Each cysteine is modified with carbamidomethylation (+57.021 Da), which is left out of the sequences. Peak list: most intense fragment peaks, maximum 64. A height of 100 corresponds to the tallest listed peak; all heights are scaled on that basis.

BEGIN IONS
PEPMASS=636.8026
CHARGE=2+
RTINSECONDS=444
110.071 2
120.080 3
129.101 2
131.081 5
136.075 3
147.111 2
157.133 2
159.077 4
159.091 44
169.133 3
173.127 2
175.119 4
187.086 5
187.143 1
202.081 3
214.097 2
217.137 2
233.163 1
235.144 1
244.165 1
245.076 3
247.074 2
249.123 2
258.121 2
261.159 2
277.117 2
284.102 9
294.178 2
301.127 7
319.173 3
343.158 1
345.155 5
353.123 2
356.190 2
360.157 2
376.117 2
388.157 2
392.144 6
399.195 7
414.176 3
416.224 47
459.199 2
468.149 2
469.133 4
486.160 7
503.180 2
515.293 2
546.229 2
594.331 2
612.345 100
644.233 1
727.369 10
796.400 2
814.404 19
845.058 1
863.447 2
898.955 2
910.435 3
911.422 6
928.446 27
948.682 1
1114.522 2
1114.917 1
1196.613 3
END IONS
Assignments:
131.081 → a2
159.077 → b2
159.091 → immonium W
175.119 → y1
202.081 → int(NS)
258.121 → int(AW)
294.178 → int(PVP)
301.127 → int(WN)
319.173 → y3
345.155 → b3
399.195 → y4-NH3
416.224 → y4
459.199 → b4
515.293 → y5
546.229 → b5
594.331 → y6-H2O
612.345 → y6
644.233 → b6-NH3
727.369 → y7
796.400 → y8-H2O
814.404 → y8
910.435 → y9-H2O
911.422 → y9-NH3
928.446 → y9
1114.522 → y10
Possible identities:
* SAWNSDPVPGSR, near certain, 99%
PTMs: none
Calculated mass: 1271.5895 Da
Error: +0.9 ppm
Cleavages seen: 9 of 11
Neutral mass: 1271.591 Da
Order not shown by the fragments: S1-A2, G10-S11

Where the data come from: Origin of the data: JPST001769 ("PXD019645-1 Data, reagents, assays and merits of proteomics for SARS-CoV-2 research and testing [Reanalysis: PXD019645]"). Digestion was done with trypsin. The experiment used Orbitrap Fusion Lumos as its mass spectrometer.